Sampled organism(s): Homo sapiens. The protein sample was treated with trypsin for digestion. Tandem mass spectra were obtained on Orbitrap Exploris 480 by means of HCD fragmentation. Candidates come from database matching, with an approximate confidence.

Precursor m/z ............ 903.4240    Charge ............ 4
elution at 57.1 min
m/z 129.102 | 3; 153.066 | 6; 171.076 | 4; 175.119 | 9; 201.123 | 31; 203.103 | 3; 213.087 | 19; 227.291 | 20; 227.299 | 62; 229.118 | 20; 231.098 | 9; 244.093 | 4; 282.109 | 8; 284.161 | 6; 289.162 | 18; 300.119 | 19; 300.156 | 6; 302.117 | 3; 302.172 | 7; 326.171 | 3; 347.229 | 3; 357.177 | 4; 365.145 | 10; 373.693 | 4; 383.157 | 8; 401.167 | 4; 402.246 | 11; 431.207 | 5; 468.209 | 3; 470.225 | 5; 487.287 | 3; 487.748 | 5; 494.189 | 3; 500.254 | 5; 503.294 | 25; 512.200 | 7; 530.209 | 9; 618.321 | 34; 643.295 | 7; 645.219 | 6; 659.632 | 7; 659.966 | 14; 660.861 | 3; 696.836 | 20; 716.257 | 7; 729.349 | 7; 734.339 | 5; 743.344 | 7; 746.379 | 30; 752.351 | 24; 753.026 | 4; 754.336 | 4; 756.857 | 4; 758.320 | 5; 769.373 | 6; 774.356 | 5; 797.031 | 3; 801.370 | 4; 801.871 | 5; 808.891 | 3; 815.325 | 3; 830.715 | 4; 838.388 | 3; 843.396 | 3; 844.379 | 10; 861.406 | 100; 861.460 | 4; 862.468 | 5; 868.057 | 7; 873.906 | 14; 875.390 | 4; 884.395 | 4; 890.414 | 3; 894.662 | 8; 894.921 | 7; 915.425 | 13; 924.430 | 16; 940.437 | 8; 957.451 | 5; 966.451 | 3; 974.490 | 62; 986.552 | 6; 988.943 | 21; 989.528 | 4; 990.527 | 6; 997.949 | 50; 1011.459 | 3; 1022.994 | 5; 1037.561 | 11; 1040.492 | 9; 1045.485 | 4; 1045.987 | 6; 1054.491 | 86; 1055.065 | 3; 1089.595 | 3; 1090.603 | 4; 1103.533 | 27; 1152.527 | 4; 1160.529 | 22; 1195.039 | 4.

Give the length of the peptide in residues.
Length: 31 residues.

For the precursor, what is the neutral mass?
Evaluating 4 × (m/z − 1.00728) gives 3609.667 Da.

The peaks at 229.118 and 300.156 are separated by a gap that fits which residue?
A gap of 71.038 fits alanine (A), residue mass 71.037.

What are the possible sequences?
DIASTPHELYRNDYATM(+15.99)LPDSTEIDQDTINR (firm)

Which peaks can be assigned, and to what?
861.41 [y(7)] | 1054.49 [b(18)++] | 974.49 [y(8)] | 997.95 [b(17)++] | 618.32 [y(5)] | 201.12 [a(2)] | 746.38 [y(6)] | 1103.53 [y(9)] | 503.29 [y(4)] | 752.35 [y(13)++] | 1160.53 [b(20)++] | 988.94 [b(17)-H2O++] | 229.12 [b(2)] | 213.09 [int. PD] | 300.12 [int. PDS] | 289.16 [y(2)] | 924.43 [b(16)++] | 873.91 [b(15)++] | 915.43 [b(16)-H2O++] | 402.25 [y(3)] | 844.38 [y(7)-NH3] | 530.21 [int. PDSTE] | 231.10 [int. TE] | 175.12 [y(1)] | 282.11 [int. PDS-H2O] | 643.30 [int. PDSTEI] | 743.34 [y(13)-H2O++] | 729.35 [y(6)-NH3] | 1045.99 [b(18)-NH3++] | 300.16 [b(3)] | 487.75 [y(8)++] | 431.21 [y(7)++] | 470.23 [b(5)-H2O] | 756.86 [b(13)++] | 1045.49 [b(18)-H2O++] | 1195.04 [b(21)-H2O++] | 373.69 [y(6)++] | 357.18 [int. IDQ] | 244.09 [int. DQ] | 401.17 [int. PDST] | 843.40 [y(7)-H2O] | 838.39 [b(14)++] | 326.17 [int. LPD] | 808.89 [y(14)++] | 203.10 [int. TE-CO]

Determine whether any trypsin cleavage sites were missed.
The chain stayed uncut after R11, which makes 1.

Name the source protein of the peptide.
Collagen alpha-2(VI) chain (COL6A2, P12110), residues 203 to 233.